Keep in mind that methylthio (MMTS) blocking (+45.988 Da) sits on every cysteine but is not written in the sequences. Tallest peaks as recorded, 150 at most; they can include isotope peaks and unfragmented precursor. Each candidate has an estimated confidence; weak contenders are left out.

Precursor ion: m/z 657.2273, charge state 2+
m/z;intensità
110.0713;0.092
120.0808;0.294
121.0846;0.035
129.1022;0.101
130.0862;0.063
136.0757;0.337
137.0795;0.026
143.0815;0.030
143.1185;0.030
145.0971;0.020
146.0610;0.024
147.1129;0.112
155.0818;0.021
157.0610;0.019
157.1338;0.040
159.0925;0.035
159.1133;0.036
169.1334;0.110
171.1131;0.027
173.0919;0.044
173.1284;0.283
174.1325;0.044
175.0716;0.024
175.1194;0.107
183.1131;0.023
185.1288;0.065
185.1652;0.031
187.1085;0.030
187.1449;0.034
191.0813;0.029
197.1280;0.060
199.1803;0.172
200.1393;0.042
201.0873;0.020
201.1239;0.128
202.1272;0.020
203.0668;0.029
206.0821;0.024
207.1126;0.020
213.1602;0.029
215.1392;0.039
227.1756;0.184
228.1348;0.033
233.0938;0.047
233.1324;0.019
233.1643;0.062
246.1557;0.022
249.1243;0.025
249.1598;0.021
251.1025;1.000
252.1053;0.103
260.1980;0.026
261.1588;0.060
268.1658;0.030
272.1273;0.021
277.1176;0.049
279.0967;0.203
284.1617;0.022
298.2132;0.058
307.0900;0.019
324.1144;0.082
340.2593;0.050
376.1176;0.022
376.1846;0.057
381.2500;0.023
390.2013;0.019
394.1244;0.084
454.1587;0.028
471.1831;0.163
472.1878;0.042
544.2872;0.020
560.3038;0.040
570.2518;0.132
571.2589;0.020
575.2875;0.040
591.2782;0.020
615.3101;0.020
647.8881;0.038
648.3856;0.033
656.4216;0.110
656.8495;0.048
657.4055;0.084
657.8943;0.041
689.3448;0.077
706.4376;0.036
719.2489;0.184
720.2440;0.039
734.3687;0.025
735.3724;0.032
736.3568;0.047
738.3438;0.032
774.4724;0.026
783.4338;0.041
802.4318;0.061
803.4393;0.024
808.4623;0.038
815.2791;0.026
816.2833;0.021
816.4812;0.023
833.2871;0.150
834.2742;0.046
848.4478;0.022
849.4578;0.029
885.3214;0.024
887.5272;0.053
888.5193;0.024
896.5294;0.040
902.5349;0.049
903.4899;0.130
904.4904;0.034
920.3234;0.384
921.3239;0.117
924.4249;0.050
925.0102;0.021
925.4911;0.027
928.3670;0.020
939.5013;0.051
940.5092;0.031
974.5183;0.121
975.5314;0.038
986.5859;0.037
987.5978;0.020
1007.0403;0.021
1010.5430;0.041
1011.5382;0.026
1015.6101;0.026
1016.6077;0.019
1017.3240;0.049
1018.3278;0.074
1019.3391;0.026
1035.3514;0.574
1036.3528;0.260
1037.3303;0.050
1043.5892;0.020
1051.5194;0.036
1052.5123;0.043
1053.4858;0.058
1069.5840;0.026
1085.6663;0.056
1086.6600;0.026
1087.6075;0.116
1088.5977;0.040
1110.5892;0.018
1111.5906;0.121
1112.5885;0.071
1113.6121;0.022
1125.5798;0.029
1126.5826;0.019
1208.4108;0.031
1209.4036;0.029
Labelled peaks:
251.1025  a2
1035.3514  y8
920.3234  y7
136.0757  imm(Y)
120.0808  imm(F)
1036.3528  y8 M+1
279.0967  b2
719.2489  y5
471.1831  y3
833.2871  y6
570.2518  y4
921.3239  y7 M+1
175.1194  y1
252.1053  a2 M+1
394.1244  b3
324.1144  y2
1018.3278  y8-17
472.1878  y3 M+1
121.0846  imm(F) M+1
203.0668  int. DS
454.1587  y3-17
1019.3391  y8-17 M+1
137.0795  imm(Y) M+1
175.0716  int. DS-28
376.1176  b3-18
571.2589  y4 M+1
307.0900  y2-17
Sequence: DYDSNCVFCR
Certainty: 0.99
Formula: C52H76N14O18S4
Monoisotopic mass: 1312.4345 Da
Precursor mass error: +4.2 ppm
Share of listed intensity explained: 45%
Organism: Rattus norvegicus

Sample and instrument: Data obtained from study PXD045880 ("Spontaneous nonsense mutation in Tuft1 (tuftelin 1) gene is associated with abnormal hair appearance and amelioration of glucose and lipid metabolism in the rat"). The material is from Rattus norvegicus. The digesting enzyme was trypsin. Measured on Orbitrap Exploris 480 (HCD).